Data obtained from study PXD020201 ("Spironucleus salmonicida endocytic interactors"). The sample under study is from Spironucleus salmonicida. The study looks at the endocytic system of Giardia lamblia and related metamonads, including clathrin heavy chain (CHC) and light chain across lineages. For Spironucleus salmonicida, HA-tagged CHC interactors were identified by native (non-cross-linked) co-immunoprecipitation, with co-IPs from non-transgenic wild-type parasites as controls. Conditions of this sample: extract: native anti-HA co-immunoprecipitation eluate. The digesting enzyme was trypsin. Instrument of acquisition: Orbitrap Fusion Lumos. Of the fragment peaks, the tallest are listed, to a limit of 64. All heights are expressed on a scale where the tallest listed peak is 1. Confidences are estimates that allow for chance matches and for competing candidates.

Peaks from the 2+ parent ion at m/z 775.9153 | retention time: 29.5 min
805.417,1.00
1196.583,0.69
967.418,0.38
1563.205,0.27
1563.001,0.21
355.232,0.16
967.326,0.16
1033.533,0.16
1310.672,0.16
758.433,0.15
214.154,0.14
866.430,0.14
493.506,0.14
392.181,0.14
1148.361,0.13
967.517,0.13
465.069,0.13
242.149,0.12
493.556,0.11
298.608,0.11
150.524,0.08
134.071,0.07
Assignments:
ion	m/z
y7	805.417
y9	1033.533
y10	1196.583
b2	242.149
b3	355.232
a2	214.154
int. IYD	392.181
Match: QLIYDIPTNQFAK
How sure: probable, 90%
Mods: none | Calculated monoisotopic mass: 1549.8140 Da | Error: +1.3 ppm | Bonds covered: 4 of 12 | Protein: CCT-beta (SS50377_19164, V6LCP1) | Neutral mass: 1549.816 Da